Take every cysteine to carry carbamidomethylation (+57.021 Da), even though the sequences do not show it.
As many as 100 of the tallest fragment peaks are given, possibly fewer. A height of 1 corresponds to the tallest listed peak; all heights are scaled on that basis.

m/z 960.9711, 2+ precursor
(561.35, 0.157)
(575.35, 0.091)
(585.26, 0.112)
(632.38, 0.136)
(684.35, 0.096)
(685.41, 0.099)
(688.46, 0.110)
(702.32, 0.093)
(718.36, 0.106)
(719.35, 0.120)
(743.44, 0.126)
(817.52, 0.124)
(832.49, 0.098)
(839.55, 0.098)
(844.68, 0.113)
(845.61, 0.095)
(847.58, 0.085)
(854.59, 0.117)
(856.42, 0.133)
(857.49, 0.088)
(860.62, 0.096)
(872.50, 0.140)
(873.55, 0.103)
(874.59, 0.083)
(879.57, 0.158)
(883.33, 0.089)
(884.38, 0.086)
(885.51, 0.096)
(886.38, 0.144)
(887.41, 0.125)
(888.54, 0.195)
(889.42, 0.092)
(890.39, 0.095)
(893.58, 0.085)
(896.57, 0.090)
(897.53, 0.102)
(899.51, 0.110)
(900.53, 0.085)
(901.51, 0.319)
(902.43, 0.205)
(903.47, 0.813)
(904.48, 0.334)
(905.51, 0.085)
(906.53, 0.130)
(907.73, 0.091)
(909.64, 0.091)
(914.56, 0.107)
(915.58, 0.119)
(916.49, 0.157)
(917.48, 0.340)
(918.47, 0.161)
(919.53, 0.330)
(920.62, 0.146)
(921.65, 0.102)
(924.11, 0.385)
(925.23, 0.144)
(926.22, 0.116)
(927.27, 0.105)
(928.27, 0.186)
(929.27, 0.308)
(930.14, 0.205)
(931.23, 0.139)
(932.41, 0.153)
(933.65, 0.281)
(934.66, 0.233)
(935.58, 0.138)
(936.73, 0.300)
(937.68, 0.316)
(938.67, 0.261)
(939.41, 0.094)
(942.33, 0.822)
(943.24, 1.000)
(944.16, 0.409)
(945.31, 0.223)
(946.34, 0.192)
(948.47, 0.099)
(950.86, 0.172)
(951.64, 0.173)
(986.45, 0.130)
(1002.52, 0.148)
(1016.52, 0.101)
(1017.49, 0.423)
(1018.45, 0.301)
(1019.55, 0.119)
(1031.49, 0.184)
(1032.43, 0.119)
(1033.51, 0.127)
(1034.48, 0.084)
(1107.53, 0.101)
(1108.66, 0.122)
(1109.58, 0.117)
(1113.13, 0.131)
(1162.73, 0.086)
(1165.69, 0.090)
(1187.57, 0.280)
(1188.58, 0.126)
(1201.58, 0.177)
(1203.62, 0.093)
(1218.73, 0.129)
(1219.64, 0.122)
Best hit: not identified
Observed mass: 1919.928 Da

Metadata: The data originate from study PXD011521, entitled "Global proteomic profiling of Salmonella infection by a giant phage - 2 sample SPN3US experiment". The sample was digested using trypsin. The mass spectrometer used for acquisition was LTQ Orbitrap Velos. MS2 resolution: low (0.5 m/z tolerance).